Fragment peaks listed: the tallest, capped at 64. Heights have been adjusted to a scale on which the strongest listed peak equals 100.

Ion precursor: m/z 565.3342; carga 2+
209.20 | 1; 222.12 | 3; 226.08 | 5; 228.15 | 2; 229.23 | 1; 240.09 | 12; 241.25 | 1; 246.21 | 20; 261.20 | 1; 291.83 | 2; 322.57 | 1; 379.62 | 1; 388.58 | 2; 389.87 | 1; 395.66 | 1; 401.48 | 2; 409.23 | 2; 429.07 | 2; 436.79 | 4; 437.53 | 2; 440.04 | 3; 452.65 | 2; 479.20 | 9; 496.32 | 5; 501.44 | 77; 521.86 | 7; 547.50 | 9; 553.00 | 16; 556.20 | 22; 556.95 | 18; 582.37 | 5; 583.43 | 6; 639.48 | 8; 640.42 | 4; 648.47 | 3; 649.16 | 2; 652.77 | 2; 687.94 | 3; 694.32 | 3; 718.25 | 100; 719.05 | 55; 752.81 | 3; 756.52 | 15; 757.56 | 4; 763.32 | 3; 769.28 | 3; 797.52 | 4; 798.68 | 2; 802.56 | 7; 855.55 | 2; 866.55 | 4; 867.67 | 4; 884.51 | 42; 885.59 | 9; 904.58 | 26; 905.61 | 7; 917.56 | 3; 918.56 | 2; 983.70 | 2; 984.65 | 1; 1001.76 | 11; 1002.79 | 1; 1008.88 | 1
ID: KPPIIYGDVK
Conf.: near certain, 98%
Next best: none in contention
Mods: none
Elemental formula: C54H88N12O14
Theoretical neutral mass: 1128.6543 Da
Matched intensity: 38%
Backbone bonds with an ion: 3 of 9
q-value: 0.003
Protein: 5-methyltetrahydropteroyltriglutamate--homocysteine methyltransferase (metE, A6QE38)
Protein positions: 507-516
Observed mass: 1128.654 Da
Cleavage: one end was not made by the enzyme
Order not shown by the fragments: P3-D8, V9-K10
Marked peaks:
mz,ion
246.21,y2
904.58,y8
1001.76,y9
501.44,y9++
226.08,b2
884.51,b8
866.55,b8-H2O
556.20,precursor-H2O++
885.59,b8 isotope
905.61,y8 isotope
1002.79,y9 isotope

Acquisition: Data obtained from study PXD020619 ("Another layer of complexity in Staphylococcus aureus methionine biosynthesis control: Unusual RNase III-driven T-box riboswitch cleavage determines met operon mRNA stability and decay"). The sample originates from Staphylococcus aureus subsp. aureus str. Newman. Sample details: strain: Newman; material: cells; medium: chemically defined medium without methionine; treatment: methionine addition after methionine deprivation; dose: 10 mM methionine. Proteolytic enzyme: trypsin. Fragment tolerance: 0.5 m/z.